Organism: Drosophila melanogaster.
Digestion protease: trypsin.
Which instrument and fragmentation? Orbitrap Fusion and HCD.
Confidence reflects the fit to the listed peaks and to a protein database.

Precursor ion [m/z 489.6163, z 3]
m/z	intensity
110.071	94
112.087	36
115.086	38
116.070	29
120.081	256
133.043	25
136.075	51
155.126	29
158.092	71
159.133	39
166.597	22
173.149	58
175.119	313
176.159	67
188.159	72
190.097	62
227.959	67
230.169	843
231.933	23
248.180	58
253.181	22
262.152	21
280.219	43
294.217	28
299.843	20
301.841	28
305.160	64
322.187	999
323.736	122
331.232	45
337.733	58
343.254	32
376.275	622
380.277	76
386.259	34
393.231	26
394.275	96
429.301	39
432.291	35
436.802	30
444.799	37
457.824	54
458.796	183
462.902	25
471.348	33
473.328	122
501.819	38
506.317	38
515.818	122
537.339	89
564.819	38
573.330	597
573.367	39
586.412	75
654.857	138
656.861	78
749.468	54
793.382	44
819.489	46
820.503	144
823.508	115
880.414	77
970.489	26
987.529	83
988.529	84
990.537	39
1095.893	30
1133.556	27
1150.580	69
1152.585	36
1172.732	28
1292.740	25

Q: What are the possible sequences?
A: (+229.16)-K(+229.16)SIENDFR
Estimated confidence: 0.99

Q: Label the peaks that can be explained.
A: {"y(2)": 322.187, "whole tag": 230.169, "b(6)++": 573.330, "y(1)": 175.119, "immonium F": 120.081, "b(4)++": 458.796, "b(5)++": 515.818, "b(3)++": 394.275, "y(7)": 880.414, "y(1)-NH3": 158.092, "y(2)-NH3": 305.160, "b(2)++": 337.733, "y(6)": 793.382, "b(6)-NH3++": 564.819, "immonium R-NH3": 112.087, "b(1)++": 294.217}

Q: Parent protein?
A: Large ribosomal subunit protein uL3 (RpL3, O16797), residues 144 to 151; the same sequence is also encoded elsewhere (other genes: 2).